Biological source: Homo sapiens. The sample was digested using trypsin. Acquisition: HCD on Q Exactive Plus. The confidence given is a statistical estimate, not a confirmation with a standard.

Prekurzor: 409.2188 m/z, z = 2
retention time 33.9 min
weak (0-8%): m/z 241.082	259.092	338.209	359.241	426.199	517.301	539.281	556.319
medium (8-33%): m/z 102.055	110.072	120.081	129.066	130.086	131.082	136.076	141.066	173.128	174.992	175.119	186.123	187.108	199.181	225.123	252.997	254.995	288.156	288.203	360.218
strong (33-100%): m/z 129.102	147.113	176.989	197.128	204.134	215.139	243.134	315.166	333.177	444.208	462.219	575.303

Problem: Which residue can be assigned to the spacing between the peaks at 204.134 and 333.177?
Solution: For a gap of 129.043, the match is glutamate (E), with residue mass 129.043.

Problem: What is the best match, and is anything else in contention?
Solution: {"ELLEEGK": 0.99}

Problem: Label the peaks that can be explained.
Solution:
- 147.11: y1
- 204.13: y2
- 333.18: y3
- 462.22: y4
- 575.30: y5
- 288.16: y5^2
- 243.13: b2
- 129.10: y1-18
- 130.09: y1-17
- 186.12: y2-18
- 187.11: y2-17
- 315.17: y3-18
- 444.21: y4-18
- 225.12: b2-18
- 338.21: b3-18
- 102.06: a1
- 215.14: a2
- 241.08: internal-EE-18
- 259.09: internal-EE

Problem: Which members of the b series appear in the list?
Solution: b2.

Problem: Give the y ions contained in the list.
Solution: y1, y2, y3, y4 and y5.

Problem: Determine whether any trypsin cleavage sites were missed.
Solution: Count: 0.

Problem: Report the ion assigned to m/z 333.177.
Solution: m/z 333.177 = y3; the last 3 residues (EGK), charge 1+.